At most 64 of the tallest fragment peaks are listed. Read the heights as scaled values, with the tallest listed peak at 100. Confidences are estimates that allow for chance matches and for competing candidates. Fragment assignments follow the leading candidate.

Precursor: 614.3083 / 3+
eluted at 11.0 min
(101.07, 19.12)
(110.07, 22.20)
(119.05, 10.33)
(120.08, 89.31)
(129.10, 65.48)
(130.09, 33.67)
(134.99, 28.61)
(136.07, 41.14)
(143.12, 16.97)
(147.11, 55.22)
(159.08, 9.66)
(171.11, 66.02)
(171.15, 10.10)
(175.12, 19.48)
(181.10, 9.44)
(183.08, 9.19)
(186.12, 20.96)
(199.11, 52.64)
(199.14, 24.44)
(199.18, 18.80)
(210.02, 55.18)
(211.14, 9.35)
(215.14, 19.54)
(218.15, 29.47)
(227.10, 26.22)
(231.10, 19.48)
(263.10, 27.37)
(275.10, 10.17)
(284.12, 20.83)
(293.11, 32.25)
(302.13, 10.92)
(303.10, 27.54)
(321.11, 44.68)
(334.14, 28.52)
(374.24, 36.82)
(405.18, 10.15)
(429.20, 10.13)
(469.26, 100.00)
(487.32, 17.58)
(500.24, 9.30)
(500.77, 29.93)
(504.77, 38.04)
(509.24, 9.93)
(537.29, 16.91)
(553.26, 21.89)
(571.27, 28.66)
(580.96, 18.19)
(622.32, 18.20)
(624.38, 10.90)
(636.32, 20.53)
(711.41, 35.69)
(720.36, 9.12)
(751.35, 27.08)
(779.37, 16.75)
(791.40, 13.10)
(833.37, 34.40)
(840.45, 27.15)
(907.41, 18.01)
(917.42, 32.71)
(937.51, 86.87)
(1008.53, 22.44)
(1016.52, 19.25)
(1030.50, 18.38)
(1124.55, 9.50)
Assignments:
y1 147.11
y2 218.15
y4 374.24
y5 487.32
y6 624.38
y7 711.41
y8 840.45
y9 937.51
y9^2+ 469.26
y10 1008.53
y10^2+ 504.77
b2 199.11
b4 429.20
b5 500.24
b6 571.27
b8 833.37
y1-H2O 129.10
y1-NH3 130.09
b2-H2O 181.10
b6-H2O 553.26
a2 171.11
PE internal 227.10
TE internal 231.10
FD internal 263.10
DAP internal 284.12
TEA internal 302.13
AFD internal 334.14
AAFD internal 405.18
immonium H 110.07
immonium F 120.08
Putative peptide: TPTEAAFDAPESHIGVAK
Assignment confidence: 0.99
PTMs: none
Molecular formula: C81H125N21O28
Monoisotopic mass: 1839.9003 Da
Mass error: +1.5 ppm
Explained intensity: 60%
Backbone bonds with an ion: 13 of 17
Species: Dictyostelium discoideum
Order not shown by the fragments: T1-P2, T3-E4, F7-D8, G15-V16

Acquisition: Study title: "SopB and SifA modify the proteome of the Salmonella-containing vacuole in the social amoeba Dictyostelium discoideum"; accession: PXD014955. The study covers Dictyostelium discoideum and Salmonella enterica subsp. enterica serovar Typhimurium str. 14028S. Digestion was done with trypsin. Note that the data were acquired on Q Exactive with HCD fragmentation.